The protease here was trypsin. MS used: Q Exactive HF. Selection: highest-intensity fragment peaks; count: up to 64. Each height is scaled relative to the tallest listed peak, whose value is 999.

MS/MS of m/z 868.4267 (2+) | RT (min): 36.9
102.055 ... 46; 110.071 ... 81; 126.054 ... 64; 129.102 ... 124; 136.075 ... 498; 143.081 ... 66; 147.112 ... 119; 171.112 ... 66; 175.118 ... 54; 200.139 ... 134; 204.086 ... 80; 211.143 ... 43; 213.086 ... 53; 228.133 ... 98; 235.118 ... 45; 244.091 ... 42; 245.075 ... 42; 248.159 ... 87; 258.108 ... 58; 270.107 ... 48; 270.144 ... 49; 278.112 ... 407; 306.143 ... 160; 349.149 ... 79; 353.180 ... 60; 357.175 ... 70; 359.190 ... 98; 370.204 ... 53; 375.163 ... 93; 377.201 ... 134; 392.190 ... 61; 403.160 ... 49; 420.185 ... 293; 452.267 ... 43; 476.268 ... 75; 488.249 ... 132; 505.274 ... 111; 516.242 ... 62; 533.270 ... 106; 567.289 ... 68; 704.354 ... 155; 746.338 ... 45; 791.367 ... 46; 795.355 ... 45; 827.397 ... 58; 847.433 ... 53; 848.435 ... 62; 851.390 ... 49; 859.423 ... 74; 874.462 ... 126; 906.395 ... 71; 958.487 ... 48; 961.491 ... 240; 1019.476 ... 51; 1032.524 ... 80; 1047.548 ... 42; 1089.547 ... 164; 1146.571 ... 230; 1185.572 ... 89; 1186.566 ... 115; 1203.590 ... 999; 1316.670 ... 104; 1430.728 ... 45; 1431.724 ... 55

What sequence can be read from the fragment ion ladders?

The 2+ precursor at m/z 868.4267 corresponds to a neutral mass of 1734.839 Da.

The y series goes from the C-terminus, and its starting value is water plus a proton (19.018):
y1 147.112: +128.094 = K
y2 248.159: +101.047 = T
y3 377.201: +129.042 = E
y4 476.268: +99.067 = V
y6 704.354: +228.086 = tentatively M + P, or N + N, order unknown
y8 874.462: +170.108 = tentatively A + V, or G + L/I, order unknown
y9 961.491: +87.029 = S
y 1089.547: +128.056 = tentatively Q, or A + G, order unknown
y 1146.571: +57.024 = G
y 1203.590: +57.019 = G
y 1316.670: +113.080 = L/I
y 1430.728: +114.058 = N
Remaining mass between the last y ion and MH+: 305.12 = an unresolved gap

Starting from a proton (1.007), the b series reads from the N-terminus:
b2 143.081: +142.074 = maybe A + A
b3 306.143: +163.062 = Y
b4 420.185: +114.042 = N
b5 533.270: +113.085 = L/I

That gives [142.074]YNLGG[128.056]S[170.108][228.086]VETK; these steps do not settle the rest. L stands for leucine or isoleucine, which have the same mass.

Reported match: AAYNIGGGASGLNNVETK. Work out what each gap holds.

Gap 142.074 -> AA (142.074)
Gap 128.056 -> GA (128.059)
Gap 170.108 -> GL (170.106)
Gap 228.086 -> NN (228.086)
Total: 1734.854 Da calculated, 1734.839 Da from the precursor.

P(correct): 90%
Peak assignments: 102.055: immonium E; 129.102: y1-H2O; 136.075: immonium Y; 143.081: b2; 147.112: y1; 171.112: internal IG; 200.139: internal NI-CO; 228.133: internal NI; 248.159: y2; 278.112: internal YN; 306.143: b3; 349.149: internal AYN; 359.190: y3-H2O; 377.201: y3; 392.190: a4; 403.160: b4-NH3; 420.185: b4; 476.268: y4; 505.274: a5; 516.242: b5-NH3; 533.270: b5; 704.354: y6; 859.423: prec-H2O 2+; 874.462: y8; 961.491: y9; 1089.547: y11; 1146.571: y12; 1185.572: y13-H2O; 1186.566: y13-NH3; 1203.590: y13; 1316.670: y14; 1430.728: y15; 1431.724: y15 iso1